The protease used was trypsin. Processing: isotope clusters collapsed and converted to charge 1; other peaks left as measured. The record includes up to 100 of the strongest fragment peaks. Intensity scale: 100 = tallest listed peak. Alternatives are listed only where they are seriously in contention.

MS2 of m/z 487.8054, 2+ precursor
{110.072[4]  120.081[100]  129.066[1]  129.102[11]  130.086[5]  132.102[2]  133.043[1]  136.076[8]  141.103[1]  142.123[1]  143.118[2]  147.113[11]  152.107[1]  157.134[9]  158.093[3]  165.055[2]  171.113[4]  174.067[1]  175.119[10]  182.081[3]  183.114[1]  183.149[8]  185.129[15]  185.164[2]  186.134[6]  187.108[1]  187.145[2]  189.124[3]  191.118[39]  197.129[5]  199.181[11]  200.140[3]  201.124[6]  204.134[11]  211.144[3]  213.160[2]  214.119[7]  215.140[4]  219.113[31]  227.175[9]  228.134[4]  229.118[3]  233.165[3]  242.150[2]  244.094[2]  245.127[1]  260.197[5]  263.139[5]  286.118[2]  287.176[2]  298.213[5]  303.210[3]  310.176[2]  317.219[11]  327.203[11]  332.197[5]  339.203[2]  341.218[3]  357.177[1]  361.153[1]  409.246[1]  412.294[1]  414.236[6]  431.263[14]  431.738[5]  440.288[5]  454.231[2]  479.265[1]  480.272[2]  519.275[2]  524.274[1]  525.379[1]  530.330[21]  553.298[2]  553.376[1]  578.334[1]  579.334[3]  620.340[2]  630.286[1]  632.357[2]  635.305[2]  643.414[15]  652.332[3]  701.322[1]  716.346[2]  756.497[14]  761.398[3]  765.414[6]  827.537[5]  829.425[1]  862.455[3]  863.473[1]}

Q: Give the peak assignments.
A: 120.081 F immonium, 129.102 y(1)-H2O, 130.086 y(1)-NH3, 143.118 int LG-CO, 147.113 y(1), 157.134 int AL-CO, 171.113 int LG, 185.129 int AL, 185.164 int LV-CO, 187.108 y(2)-NH3, 191.118 a(2), 199.181 int LL-CO, 200.140 int NL-CO, 204.134 y(2), 213.160 int LV, 214.119 int VN, 219.113 b(2), 227.175 int LL, 228.134 int NL, 298.213 int ALL, 317.219 y(3), 327.203 int LVN, 332.197 b(3), 414.236 y(4)-NH3, 431.263 y(4), 440.288 int LLVN, 530.330 y(5), 643.414 y(6), 756.497 y(7), 827.537 y(8)

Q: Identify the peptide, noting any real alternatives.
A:
#1 FALLVNLGK (0.99)

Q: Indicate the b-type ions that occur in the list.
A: b2 and b3.

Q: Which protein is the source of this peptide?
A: U5 small nuclear ribonucleoprotein 200 kDa helicase (LOC118278594, A0A9R0F426, Spodoptera frugiperda), residues 167 to 175 (not unique: other genes encoding it, 1).

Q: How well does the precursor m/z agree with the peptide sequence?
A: The mass error is +0.2 ppm, as the calculated m/z is 487.8053.

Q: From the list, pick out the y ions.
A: y1, y2, y3, y4, y5, y6, y7 and y8.